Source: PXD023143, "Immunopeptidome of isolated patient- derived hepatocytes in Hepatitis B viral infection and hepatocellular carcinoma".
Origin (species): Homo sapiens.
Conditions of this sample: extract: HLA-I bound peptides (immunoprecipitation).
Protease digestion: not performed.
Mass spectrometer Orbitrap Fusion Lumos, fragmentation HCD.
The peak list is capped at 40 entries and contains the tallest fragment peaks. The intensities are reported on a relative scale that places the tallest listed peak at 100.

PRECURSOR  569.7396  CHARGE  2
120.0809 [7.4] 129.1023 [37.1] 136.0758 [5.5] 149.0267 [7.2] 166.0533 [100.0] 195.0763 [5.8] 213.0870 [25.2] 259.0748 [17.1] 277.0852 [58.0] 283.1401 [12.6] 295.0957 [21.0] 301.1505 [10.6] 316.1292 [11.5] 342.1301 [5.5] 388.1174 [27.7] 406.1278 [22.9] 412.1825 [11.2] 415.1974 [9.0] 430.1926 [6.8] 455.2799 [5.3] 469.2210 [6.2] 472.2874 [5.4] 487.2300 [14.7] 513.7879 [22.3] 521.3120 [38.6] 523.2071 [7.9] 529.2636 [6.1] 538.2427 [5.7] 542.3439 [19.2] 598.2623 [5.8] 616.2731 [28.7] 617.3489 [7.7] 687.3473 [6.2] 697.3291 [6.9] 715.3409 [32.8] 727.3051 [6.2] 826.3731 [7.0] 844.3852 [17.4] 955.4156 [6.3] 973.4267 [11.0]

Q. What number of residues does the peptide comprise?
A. The peptide has 9 residues.

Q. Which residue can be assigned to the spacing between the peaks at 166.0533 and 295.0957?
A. A difference of 129.0424 is observed; it matches glutamate (E), residue mass 129.0426.

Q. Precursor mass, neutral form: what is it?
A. 1137.465 Da, calculated as (m/z − 1.00728) × 2.

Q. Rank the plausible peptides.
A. DGKWEVEEM(ox) (0.99)

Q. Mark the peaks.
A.
| m/z | ion |
|---|---|
| 166.05 | y1 |
| 277.09 | y2-H2O |
| 715.34 | b6 |
| 616.27 | b5 |
| 406.13 | y3-H2O |
| 295.10 | y2 |
| 844.39 | b7 |
| 487.23 | b4 |
| 283.14 | b3-H2O |
| 316.13 | internal WE |
| 973.43 | b8 |
| 301.15 | b3 |
| 415.20 | internal WEV |
| 523.21 | y4 |
| 826.37 | b7-H2O |
| 697.33 | b6-H2O |
| 955.42 | b8-H2O |
| 469.22 | b4-H2O |
| 687.35 | a6 |
| 598.26 | b5-H2O |

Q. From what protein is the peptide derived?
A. Calnexin (CANX, P27824), residues 101 to 109.

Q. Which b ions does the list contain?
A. b3, b4, b5, b6, b7 and b8.

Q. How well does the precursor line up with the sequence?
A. Theory gives m/z 569.7397; the error is then -0.2 ppm.

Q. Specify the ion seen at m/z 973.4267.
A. The ion observed at m/z 973.4267 is b8. It represents the first 8 residues (DGKWEVEE), charge 1+.